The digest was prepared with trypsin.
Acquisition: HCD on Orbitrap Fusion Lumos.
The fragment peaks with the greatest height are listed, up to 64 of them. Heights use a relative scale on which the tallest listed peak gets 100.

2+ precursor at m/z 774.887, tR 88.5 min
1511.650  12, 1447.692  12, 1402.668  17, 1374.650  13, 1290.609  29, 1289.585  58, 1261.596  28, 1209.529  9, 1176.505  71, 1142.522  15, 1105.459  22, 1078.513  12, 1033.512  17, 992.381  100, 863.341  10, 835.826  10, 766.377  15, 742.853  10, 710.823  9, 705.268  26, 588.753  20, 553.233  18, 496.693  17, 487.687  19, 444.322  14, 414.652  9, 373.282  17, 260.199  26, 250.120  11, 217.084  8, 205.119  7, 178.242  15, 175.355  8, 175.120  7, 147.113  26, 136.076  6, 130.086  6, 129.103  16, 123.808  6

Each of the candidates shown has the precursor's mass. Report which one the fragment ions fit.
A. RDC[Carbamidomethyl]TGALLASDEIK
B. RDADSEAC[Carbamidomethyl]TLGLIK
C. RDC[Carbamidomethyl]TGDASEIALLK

RDC[Carbamidomethyl]TGDASEIALLK, listed as C. Tally of matched b and y ions: 4 for A, 7 for B and 14 for C.

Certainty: very high, 99%
Peaks accounted for: 992.381 [b9], 1176.505 [b11], 1289.585 [b12], 1261.596 [a12], 705.268 [b6], 147.113 [y1], 260.199 [y2], 1105.459 [b10], 588.753 [b11++], 487.687 [b9-H2O++], 553.233 [b10++], 373.282 [y3], 496.693 [b9++], 1402.668 [b13], 129.103 [y1-H2O], 766.377 [prec-NH3++], 444.322 [y4], 1374.650 [y13-H2O], 863.341 [b8], 217.084 [internal SE], 130.086 [y1-NH3]